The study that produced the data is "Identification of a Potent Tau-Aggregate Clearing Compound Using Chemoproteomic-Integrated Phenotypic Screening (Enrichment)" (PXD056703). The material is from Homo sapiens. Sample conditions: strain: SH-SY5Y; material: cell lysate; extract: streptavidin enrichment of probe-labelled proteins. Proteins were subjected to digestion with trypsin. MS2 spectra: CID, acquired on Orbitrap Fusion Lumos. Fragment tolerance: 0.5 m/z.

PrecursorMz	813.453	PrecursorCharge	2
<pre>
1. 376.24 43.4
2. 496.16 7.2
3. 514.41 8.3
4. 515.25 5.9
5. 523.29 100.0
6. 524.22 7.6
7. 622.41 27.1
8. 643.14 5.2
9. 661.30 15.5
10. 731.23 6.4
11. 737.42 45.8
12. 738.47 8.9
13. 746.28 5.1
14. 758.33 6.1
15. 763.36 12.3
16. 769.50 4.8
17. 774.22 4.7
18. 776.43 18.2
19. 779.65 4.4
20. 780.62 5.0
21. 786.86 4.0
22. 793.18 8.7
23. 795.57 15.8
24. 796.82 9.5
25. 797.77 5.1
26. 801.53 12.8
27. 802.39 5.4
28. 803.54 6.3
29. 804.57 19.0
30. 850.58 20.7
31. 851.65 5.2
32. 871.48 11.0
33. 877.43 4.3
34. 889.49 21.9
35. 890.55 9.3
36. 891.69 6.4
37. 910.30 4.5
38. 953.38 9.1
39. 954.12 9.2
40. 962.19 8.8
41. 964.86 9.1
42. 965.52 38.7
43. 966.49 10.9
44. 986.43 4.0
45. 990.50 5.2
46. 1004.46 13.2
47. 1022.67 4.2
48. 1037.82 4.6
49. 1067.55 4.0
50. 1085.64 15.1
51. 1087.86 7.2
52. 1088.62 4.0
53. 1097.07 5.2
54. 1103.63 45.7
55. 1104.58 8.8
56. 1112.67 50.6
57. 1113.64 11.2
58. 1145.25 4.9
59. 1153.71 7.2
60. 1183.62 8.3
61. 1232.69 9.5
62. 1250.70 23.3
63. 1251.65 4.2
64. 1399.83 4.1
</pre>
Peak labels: 376.24 [y1], 523.29 [y2], 622.41 [y3], 737.42 [y4], 850.58 [y5], 965.52 [y6], 1112.67 [y7], 1183.62 [y8], 1399.83 [y10], 514.41 [b5], 661.30 [b6], 776.43 [b7], 889.49 [b8], 1004.46 [b9], 1103.63 [b10], 1250.70 [b11], 496.16 [b5-H2O], 758.33 [b7-H2O], 871.48 [b8-H2O], 986.43 [b9-H2O], 1085.64 [b10-H2O], 1232.69 [b11-H2O], 804.57 [precursor-H2O 2+], 524.22 [y2 isotope], 738.47 [y4 isotope], 851.65 [y5 isotope], 890.55 [b8 isotope], 966.49 [y6 isotope], 1104.58 [b10 isotope], 1113.64 [y7 isotope], 1251.65 [b11 isotope]
Candidates:
  LLDTAFDLDVFK[TMT6plex] (0.99)
PTMs: a TMT 6/10/11-plex tag on K12 | Formula: C74[13C]4H121N14[15N]O22 | Calculated monoisotopic mass: 1624.8915 Da | Intensity explained: 74% | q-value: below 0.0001 | Protein: 2-oxoglutarate dehydrogenase complex component E1 (OGDH, Q02218) | Position in protein: 1009-1020 | Taxon: Homo sapiens | Neutral mass: 1624.891 Da | Stretches of unproven order: D3-T4